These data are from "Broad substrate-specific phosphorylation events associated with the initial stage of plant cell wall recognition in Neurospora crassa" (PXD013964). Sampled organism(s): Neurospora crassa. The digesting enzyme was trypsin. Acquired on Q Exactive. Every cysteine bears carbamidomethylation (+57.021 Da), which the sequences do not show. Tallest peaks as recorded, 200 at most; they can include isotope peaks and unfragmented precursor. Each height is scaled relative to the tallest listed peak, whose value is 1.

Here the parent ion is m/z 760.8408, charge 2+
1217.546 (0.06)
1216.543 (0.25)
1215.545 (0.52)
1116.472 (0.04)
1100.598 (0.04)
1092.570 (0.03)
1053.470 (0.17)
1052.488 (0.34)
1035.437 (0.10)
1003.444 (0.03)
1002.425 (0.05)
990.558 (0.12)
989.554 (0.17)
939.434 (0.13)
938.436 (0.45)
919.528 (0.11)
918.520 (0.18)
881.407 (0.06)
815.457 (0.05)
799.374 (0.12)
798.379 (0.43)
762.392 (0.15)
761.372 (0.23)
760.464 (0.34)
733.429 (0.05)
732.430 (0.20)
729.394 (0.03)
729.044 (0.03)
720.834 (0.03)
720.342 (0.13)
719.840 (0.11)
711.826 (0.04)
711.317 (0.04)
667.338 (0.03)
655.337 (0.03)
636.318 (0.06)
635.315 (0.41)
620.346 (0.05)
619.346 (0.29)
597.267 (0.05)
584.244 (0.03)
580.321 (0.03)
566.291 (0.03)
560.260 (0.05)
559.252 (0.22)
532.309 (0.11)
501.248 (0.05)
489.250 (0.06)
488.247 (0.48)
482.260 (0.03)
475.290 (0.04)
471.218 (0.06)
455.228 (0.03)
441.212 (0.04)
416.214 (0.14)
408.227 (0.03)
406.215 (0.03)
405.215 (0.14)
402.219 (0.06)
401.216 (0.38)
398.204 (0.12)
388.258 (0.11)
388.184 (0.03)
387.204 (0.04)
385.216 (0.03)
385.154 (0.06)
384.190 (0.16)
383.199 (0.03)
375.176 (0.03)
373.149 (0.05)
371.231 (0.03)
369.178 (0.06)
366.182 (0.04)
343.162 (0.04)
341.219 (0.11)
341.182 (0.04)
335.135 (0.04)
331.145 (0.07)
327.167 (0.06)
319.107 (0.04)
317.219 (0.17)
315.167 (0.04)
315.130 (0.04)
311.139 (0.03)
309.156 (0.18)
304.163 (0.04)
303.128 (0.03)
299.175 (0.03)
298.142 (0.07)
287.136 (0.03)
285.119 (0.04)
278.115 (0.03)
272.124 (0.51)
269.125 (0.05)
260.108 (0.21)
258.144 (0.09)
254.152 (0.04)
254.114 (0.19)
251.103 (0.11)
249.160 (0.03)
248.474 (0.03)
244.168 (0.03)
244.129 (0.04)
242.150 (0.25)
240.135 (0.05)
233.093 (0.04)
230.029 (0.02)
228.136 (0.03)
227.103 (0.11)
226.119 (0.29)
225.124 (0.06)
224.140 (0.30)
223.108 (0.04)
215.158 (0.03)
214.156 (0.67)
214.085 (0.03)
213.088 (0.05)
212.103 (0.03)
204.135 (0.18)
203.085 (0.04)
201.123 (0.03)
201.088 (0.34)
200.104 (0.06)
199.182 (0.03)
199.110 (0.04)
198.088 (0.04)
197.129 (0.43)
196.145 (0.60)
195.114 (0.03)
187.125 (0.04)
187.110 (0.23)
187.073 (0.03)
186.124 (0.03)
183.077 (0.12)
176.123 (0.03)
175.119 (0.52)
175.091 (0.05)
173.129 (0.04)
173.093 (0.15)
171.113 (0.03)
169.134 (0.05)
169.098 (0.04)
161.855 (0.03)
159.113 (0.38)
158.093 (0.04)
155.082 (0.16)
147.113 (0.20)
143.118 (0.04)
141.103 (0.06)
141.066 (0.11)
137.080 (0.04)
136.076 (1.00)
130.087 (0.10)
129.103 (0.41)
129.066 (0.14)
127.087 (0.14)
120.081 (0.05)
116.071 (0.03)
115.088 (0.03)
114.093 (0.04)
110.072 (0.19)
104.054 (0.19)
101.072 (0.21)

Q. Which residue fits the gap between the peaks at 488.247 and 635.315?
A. The spacing of 147.068 matches phenylalanine (F), whose residue mass is 147.068.

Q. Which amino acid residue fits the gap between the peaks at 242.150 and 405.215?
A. A residue mass of 163.063, that of tyrosine (Y), matches the observed gap of 163.065.

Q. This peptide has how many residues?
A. A total of 12 residues.

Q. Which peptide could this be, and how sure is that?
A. QLYNGM[Oxidation]YFSPER (confidence 0.90)

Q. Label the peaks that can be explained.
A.
  101.07 a1
  104.05 imm. M
  120.08 imm. F
  136.08 imm. Y
  137.08 imm. Y+i
  158.09 y1-NH3
  175.12 y1
  176.12 y1+i
  214.16 a2
  215.16 a2+i
  224.14 b2-H2O
  225.12 b2-NH3
  242.15 b2
  287.14 y2-NH3
  304.16 y2
  319.11 internal-NGM[Oxidation]
  335.14 internal-YNG
  384.19 y3-NH3
  387.20 b3-H2O
  388.18 b3-NH3
  401.22 y3
  402.22 y3+i
  405.22 b3
  406.22 b3+i
  471.22 y4-NH3
  488.25 y4
  489.25 y4+i
  501.25 b4-H2O
  559.25 b5-NH3
  560.26 b5-NH3+i
  635.32 y5
  636.32 y5+i
  798.38 y6
  938.44 y8-CH4SO
  939.43 y8-CH4SO+i
  1116.47 y9
  1215.55 y10-CH4SO
  1216.54 y10-CH4SO+i
  1217.55 y10-CH4SO+2i

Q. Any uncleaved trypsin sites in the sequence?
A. No site was missed.

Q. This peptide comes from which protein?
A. Argininosuccinate synthase (arg-1, V5IPG7), residues 320 to 331.

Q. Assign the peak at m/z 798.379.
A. m/z 798.379 is assigned as y6, that is, the last 6 residues (YFSPER), charge 1+.